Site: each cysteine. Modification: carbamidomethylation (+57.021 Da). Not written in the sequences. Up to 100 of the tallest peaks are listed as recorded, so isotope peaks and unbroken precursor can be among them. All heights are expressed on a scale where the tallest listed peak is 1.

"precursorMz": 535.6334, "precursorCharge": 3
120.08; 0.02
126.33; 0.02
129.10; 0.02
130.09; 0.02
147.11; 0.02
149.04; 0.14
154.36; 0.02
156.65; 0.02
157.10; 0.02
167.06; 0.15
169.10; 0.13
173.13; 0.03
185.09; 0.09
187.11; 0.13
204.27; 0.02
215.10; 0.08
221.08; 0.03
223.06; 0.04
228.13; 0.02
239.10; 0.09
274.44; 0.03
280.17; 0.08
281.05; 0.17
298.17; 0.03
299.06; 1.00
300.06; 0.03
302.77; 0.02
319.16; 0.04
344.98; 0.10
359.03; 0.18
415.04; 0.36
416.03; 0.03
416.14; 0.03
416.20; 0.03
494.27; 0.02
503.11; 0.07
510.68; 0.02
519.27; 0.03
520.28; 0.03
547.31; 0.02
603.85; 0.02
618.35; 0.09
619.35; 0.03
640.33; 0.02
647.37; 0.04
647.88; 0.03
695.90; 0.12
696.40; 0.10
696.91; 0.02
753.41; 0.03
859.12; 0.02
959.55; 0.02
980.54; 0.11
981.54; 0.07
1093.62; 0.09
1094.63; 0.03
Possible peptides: unidentified
Precursor neutral mass: 1603.878 Da

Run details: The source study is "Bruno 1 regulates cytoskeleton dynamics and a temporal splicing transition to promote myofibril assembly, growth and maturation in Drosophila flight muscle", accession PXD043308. Sample origin: Drosophila melanogaster. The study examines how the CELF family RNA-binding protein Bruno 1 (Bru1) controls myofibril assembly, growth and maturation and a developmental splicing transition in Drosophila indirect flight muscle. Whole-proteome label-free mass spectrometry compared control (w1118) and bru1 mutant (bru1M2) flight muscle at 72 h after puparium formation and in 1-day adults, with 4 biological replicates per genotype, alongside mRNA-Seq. Recorded for this sample: material: flight muscle. Digestion enzyme: trypsin. Instrument: Q Exactive HF, HCD.